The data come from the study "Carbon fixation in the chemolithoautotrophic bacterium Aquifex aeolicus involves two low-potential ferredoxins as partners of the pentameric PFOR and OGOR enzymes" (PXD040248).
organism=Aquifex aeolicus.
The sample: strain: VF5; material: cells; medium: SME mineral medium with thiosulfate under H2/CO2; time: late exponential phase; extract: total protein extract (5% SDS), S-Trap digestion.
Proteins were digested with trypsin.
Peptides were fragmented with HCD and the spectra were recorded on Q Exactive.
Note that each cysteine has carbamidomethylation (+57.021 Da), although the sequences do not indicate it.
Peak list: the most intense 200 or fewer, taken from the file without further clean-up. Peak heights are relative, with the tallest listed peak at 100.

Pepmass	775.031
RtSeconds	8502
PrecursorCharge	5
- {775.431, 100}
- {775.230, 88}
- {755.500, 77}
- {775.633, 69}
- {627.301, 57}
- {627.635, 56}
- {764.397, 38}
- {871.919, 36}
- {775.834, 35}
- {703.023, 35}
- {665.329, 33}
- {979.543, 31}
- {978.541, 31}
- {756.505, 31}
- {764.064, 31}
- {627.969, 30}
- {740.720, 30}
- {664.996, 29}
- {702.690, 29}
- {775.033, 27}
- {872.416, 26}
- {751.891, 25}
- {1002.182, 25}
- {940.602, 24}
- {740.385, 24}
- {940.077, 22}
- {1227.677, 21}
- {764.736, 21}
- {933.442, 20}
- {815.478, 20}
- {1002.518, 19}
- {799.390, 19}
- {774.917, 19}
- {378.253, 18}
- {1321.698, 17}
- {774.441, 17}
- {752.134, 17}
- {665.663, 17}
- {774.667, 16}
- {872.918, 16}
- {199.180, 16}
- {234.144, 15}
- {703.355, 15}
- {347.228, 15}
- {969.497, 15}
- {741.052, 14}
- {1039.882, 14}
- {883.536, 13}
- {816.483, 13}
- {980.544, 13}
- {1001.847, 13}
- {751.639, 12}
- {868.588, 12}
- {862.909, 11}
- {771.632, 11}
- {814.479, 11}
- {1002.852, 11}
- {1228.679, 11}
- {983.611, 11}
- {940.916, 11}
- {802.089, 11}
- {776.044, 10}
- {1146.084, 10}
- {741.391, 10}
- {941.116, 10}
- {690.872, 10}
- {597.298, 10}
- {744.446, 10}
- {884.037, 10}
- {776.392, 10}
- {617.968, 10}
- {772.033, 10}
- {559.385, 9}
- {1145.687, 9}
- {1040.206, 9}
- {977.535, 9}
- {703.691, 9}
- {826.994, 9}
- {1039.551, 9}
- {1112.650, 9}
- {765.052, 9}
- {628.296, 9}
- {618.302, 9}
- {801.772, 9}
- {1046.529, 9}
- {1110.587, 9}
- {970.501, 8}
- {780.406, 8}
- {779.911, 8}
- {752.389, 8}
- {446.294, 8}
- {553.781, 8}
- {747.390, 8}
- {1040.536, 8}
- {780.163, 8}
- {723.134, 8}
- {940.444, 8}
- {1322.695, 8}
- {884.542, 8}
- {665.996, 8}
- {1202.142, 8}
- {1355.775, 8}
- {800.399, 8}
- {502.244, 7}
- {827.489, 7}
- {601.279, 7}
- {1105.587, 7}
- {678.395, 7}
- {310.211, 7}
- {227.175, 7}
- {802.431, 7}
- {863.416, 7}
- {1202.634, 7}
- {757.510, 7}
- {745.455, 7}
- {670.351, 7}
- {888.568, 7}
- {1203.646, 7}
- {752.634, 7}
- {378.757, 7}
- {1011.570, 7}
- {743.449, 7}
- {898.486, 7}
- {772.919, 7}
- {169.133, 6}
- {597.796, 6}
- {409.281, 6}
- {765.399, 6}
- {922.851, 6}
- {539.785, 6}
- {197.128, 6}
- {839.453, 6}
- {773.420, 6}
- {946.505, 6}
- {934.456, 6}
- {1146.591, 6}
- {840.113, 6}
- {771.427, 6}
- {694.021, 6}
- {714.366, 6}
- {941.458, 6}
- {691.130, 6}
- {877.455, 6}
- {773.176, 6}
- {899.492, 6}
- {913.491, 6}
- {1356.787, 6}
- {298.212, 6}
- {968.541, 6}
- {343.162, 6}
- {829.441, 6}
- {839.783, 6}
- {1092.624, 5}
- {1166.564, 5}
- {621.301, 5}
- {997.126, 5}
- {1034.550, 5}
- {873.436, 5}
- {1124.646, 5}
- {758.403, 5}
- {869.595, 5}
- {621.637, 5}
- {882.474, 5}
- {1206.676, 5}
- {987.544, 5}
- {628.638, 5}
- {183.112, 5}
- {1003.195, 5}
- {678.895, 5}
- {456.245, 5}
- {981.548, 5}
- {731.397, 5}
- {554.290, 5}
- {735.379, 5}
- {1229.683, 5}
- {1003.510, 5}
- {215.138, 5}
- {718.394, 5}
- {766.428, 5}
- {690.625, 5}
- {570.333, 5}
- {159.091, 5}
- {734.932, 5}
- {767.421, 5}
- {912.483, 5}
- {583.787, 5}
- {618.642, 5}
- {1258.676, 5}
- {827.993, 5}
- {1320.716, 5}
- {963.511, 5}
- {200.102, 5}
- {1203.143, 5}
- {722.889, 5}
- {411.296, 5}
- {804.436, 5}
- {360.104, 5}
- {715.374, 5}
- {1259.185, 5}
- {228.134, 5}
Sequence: AREEALELGHSYLGSEHILLALIKDEDIPVLVLSK (0.99)
Modifications: none
Calculated monoisotopic mass: 3870.1143 Da
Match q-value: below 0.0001
Species: Aquifex aeolicus
Order not fixed by the main ion series: A1-L6, Y12-E16, P29-V30, S34-K35
Fragment ions:
parent(5+)+2i	775.431
parent(5+)+i	775.230
y7	755.500
parent(5+)+3i	775.633
b17(3+)	627.301
b17(3+)+i	627.635
b21(3+)+i	764.397
b16(2+)	871.919
b19(3+)+i	703.023
b18(3+)+i	665.329
y7+i	756.505
b21(3+)	764.064
b17(3+)+2i	627.969
b20(3+)+i	740.720
b18(3+)	664.996
b19(3+)	702.690
parent(5+)	775.033
b16(2+)+i	872.416
b27(3+)+i	1002.182
b20(3+)	740.385
y17(2+)	940.077
y11	1227.677
b21(3+)+2i	764.736
b27(3+)+2i	1002.518
b7	799.390
y7(2+)	378.253
b18(3+)+2i	665.663
b16(2+)+2i	872.918
y2	234.144
b19(3+)+2i	703.355
y3	347.228
b9	969.497
b20(3+)+2i	741.052
b28(3+)+i	1039.882
y16(2+)	883.536
b27(3+)	1001.847
y8	868.588
b16-H2O(2+)	862.909
parent-H2O(5+)+i	771.632
b27(3+)+3i	1002.852
y11+i	1228.679
y9	983.611
b20(3+)+3i	741.391
b11(2+)	597.298
y16(2+)+i	884.037
y5	559.385
b19(3+)+3i	703.691
y15(2+)	826.994
b28(3+)	1039.551
y10	1112.650
b9+i	970.501
y4	446.294
b10(2+)	553.781
b17(2+)	940.444
y16(2+)+2i	884.542
b18(3+)+3i	665.996
b22(2+)	1202.142
y12	1355.775
b7+i	800.399
y15(2+)+i	827.489
y12(2+)	678.395
internal IPV	310.211
b16-H2O(2+)+i	863.416
b22(2+)+i	1202.634
y7+2i	757.510
b6	670.351
b22(2+)+3i	1203.646
y7(2+)+i	378.757
internal PV-CO	169.133
b11(2+)+i	597.796
internal PVLV	409.281
internal PV	197.128
b23(3+)	839.453
b23(3+)+2i	840.113
parent-H2O(5+)	771.427
y12+i	1356.787
internal LLA	298.212
b23(3+)+i	839.783
y8+i	869.595
y12(2+)+i	678.895
y11+2i	1229.683
y4-NH3(2+)	215.138
y13(2+)	734.932
b8	912.483
b23(2+)	1258.676
y15(2+)+2i	827.993
b26(3+)	963.511
b22(2+)+2i	1203.143
internal ILLA	411.296
internal DED	360.104
b23(2+)+i	1259.185
Likely co-fragmented peptide: LIDNLYAAIDAVVR/2 at m/z 773.44, with b2 227.175, b4 456.245, y8 814.479, y9 977.535, b9 987.544